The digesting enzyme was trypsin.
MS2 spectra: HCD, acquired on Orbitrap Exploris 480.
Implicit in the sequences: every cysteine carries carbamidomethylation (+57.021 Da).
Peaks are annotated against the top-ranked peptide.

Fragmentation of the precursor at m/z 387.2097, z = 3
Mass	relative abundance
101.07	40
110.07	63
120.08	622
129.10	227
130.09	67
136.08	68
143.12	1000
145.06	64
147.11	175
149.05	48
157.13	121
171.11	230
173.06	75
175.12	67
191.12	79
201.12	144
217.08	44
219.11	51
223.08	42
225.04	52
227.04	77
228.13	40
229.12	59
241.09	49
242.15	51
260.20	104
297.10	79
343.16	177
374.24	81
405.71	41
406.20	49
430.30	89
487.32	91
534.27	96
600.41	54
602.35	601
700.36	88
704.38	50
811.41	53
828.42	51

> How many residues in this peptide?
Residues: 9.

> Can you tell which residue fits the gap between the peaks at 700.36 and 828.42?
That is a gap of 128.06, so it matches glutamine (Q) (residue mass 128.06).

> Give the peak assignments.
m/z 147.11: y1 +K
m/z 700.36: y5
m/z 828.42: y6 +Q
m/z 219.11: b2 +FA
m/z 129.10: y1-H2O
m/z 130.09: y1-NH3
m/z 811.41: y6-NH3
m/z 405.71: y6-H2O++
m/z 406.20: y6-NH3++
m/z 191.12: a2
m/z 101.07: imm Q
m/z 120.08: imm F
m/z 136.08: imm Y

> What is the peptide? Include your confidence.
FALQYDFKK
Confidence: confident

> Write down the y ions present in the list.
y1, y5 and y6.

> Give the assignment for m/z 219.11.
mz=219.11; ion=b2; description=the first 2 residues (FA), charge 1+

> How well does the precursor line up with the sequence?
Theoretical m/z 387.2097; mass error -0.1 ppm.

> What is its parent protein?
TonB-dependent receptor (DWZ95_16625, A0A415N4M1, Bacteroides intestinalis), residues 511 to 519 (other genes whose proteins hold it: 2).